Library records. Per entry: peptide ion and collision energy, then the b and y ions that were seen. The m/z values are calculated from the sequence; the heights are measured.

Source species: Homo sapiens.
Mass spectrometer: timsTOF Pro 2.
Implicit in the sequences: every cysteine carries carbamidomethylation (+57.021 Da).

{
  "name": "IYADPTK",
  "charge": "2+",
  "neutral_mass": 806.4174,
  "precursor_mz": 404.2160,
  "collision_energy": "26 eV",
  "peaks": [[345.213,10000,"y3+"],[694.341,7656,"y6+"],[531.277,6973,"y5+"],[460.240,3372,"y4+"],[248.160,3030,"y2+"],[277.155,1714,"b2+"],[348.192,1200,"b3+"]]
}

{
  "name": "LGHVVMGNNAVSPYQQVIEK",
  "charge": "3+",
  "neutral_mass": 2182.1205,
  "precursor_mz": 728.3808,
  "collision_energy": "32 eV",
  "peaks": [[497.250,10000,"b10++"],[461.732,7100,"b9++"],[546.785,4990,"b11++"],[546.290,4697,"y9++"],[502.774,4058,"y8++"],[1004.541,3816,"y8+"],[1091.573,3247,"y9+"],[993.493,2659,"b10+"],[637.349,2625,"b6+"],[1092.562,2452,"b11+"],[506.309,2297,"b5+"],[407.240,1865,"b4+"],[590.301,1865,"b12++"],[808.413,1710,"b8+"],[404.710,1503,"b8++"],[389.239,1486,"y3+"],[922.456,1450,"b9+"],[454.248,1278,"y7++"],[1190.642,1261,"y10+"],[276.155,1140,"y2+"],[308.172,1140,"b3+"],[616.366,1105,"y5+"],[595.824,1071,"y10++"],[744.425,1053,"y6+"],[907.488,916,"y7+"],[372.716,898,"y6++"],[839.417,881,"y15++"],[1439.710,864,"b14+"],[888.951,829,"y16++"],[954.493,812,"b18++"],[784.388,743,"b15++"],[638.827,708,"b13++"],[488.308,639,"y4+"],[897.951,518,"b17++"],[694.370,449,"b7+"],[1019.015,414,"b19++"],[848.417,173,"b16++"],[1179.594,173,"b12+"]]
}

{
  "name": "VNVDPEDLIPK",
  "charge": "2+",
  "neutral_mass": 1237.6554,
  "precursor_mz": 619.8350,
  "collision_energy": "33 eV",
  "peaks": [[811.456,10000,"y7+"],[214.119,8838,"b2+"],[1025.551,5625,"y9+"],[428.214,4553,"b4+"],[654.309,4375,"b6+"],[470.334,4106,"y4+"],[357.250,3840,"y3+"],[926.483,3660,"y8+"],[313.187,1875,"b3+"],[244.166,1250,"y2+"],[995.504,1071,"b9+"]]
}

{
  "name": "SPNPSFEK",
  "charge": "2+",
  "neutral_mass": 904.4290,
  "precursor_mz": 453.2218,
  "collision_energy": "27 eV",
  "peaks": [[607.309,10000,"y5+"],[721.352,6177,"y6+"],[299.135,3718,"b3+"],[276.155,3193,"y2+"],[396.188,2932,"b4+"],[630.288,2932,"b6+"],[510.256,2722,"y4+"],[423.224,2356,"y3+"],[818.404,1256,"y7+"],[483.220,524,"b5+"]]
}

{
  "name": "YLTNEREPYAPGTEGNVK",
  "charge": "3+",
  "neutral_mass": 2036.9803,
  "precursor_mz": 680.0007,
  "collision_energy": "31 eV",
  "peaks": [[801.410,10000,"y8+"],[881.424,4250,"y16++"],[401.209,3750,"y8++"],[453.719,3438,"b7++"],[436.727,3125,"y9++"],[583.777,2812,"b9++"],[830.900,2563,"y15++"],[937.966,2000,"y17++"],[417.246,1813,"y4+"],[619.296,1687,"b10++"],[777.389,1562,"b6+"],[704.357,1438,"y7+"],[1237.585,1438,"b10+"],[502.246,1375,"b8++"],[621.288,1375,"b5+"],[872.447,1375,"y9+"],[647.336,687,"y6+"],[906.432,687,"b7+"]]
}

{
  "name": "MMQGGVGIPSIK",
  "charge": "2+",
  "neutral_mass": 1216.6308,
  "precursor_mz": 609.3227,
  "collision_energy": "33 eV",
  "peaks": [[444.282,10000,"y4+"],[614.387,6631,"y6+"],[827.499,3420,"y9+"],[391.147,3367,"b3+"],[713.456,3264,"y7+"],[774.364,2849,"b8+"],[260.197,2590,"y2+"],[1086.598,2332,"y11+"],[770.477,2280,"y8+"],[661.280,2124,"b7+"],[347.229,1865,"y3+"],[955.557,1503,"y10+"],[604.258,1348,"b6+"],[557.366,1243,"y5+"],[871.416,1140,"b9+"],[505.190,622,"b5+"],[448.168,518,"b4+"]]
}

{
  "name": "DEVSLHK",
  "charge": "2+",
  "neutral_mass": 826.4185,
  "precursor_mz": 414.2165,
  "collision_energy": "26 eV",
  "peaks": [[484.288,10000,"y4+"],[583.356,6196,"y5+"],[284.172,5327,"y2+"],[712.399,3152,"y6+"],[245.077,2283,"b2+"],[431.177,1196,"b4+"]]
}

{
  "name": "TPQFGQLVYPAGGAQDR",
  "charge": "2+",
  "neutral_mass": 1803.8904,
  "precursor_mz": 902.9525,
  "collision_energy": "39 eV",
  "peaks": [[771.374,10000,"y8+"],[1034.531,7793,"b9+"],[934.438,7500,"y9+"],[772.399,7207,"b7+"],[327.166,7061,"b3+"],[546.263,6323,"y5+"],[489.242,5884,"y4+"],[659.315,5737,"b6+"],[531.256,5439,"b5+"],[871.467,4558,"b8+"],[603.284,3823,"y6+"],[1146.590,3530,"y11+"],[1033.506,1765,"y10+"],[474.235,1471,"b4+"]]
}

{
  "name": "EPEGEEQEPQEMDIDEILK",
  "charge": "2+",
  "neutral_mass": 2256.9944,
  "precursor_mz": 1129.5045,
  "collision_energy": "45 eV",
  "peaks": [[542.209,10000,"b5+"],[928.353,9590,"b8+"],[671.252,8369,"b6+"],[413.167,7349,"b4+"],[845.461,6528,"y7+"],[1330.656,4490,"y11+"],[617.350,2856,"y5+"],[373.281,2041,"y3+"],[976.502,2041,"y8+"]]
}

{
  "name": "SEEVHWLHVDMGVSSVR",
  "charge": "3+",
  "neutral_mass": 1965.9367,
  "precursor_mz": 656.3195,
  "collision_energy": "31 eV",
  "peaks": [[875.938,10000,"y15++"],[600.314,7788,"y11++"],[559.275,6904,"b9++"],[448.251,6108,"y4+"],[682.309,4602,"b11++"],[441.211,4336,"b7++"],[543.772,4160,"y10++"],[604.341,4070,"y6+"],[850.409,4070,"y8+"],[616.788,3628,"b10++"],[761.883,3628,"y13++"],[735.382,3540,"y7+"],[811.417,2389,"y14++"],[1086.536,2035,"y10+"],[760.354,1858,"b13++"],[509.741,1770,"b8++"],[368.195,1151,"y7++"],[582.252,1151,"b5+"],[361.219,1062,"y3+"],[768.331,974,"b6+"],[881.415,885,"b7+"]]
}

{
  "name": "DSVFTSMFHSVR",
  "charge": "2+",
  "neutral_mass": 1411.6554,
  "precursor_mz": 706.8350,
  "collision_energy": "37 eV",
  "peaks": [[498.278,10000,"y4+"],[361.219,9507,"y3+"],[645.347,9258,"y5+"],[302.135,6050,"b3+"],[449.203,5186,"b4+"],[863.419,5186,"y7+"],[964.467,4321,"y8+"],[203.066,3828,"b2+"],[1111.535,3457,"y9+"],[550.251,3333,"b5+"],[776.387,2839,"y6+"],[637.283,2469,"b6+"],[274.187,1357,"y2+"],[768.323,1357,"b7+"],[1139.483,1357,"b10+"],[1210.604,1235,"y10+"]]
}

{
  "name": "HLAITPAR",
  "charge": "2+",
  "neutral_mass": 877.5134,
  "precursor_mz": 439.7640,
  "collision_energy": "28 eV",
  "peaks": [[628.378,10000,"y6+"],[557.341,3550,"y5+"],[251.150,3291,"b2+"],[435.271,2164,"b4+"],[444.257,2164,"y4+"],[536.319,1991,"b5+"],[741.462,1818,"y7+"],[343.209,1515,"y3+"],[322.187,995,"b3+"]]
}

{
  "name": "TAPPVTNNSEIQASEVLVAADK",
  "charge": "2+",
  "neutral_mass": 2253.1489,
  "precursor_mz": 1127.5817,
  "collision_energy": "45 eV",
  "peaks": [[270.145,10000,"b3+"],[466.266,9473,"b5+"],[567.314,6841,"b6+"],[1124.558,6143,"b11+"],[795.400,4736,"b8+"],[1011.474,4385,"b10+"],[404.214,4036,"y4+"],[681.357,3860,"b7+"],[616.366,3684,"y6+"],[931.509,2280,"y9+"],[503.282,1930,"y5+"],[1130.605,1930,"y11+"],[1573.807,1930,"y15+"]]
}

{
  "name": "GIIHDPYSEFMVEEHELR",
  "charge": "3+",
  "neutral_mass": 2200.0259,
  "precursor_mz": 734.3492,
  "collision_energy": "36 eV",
  "peaks": [[536.283,10000,"b5+"],[812.390,8516,"y6+"],[417.246,5713,"y3+"],[959.425,5659,"y15++"],[1159.542,4504,"b10+"],[683.347,4451,"y5+"],[277.656,3901,"y4++"],[695.329,3845,"b12++"],[911.458,3682,"y7+"],[645.795,3516,"b11++"],[833.383,3516,"y13++"],[890.896,3516,"y14++"],[288.203,3462,"y2+"],[342.177,3462,"y5++"],[1042.499,3462,"y8+"],[521.753,3296,"y8++"],[554.305,3076,"y4+"],[595.287,3076,"y9++"],[442.219,3022,"b8++"],[580.275,2856,"b10++"],[406.698,2637,"y6++"],[824.372,2583,"b14++"],[633.336,2527,"b6+"],[456.233,2472,"y7++"],[892.901,2417,"b15++"],[703.324,2362,"y11++"],[506.740,2197,"b9++"],[421.256,2142,"b4+"],[284.197,2087,"b3+"],[1518.693,1703,"b13+"],[1290.582,1538,"b11+"],[784.856,1428,"y12++"],[796.399,1263,"b7+"],[883.431,1263,"b8+"],[1012.473,1208,"b9+"],[1015.967,1208,"y16++"],[1405.642,1208,"y11+"]]
}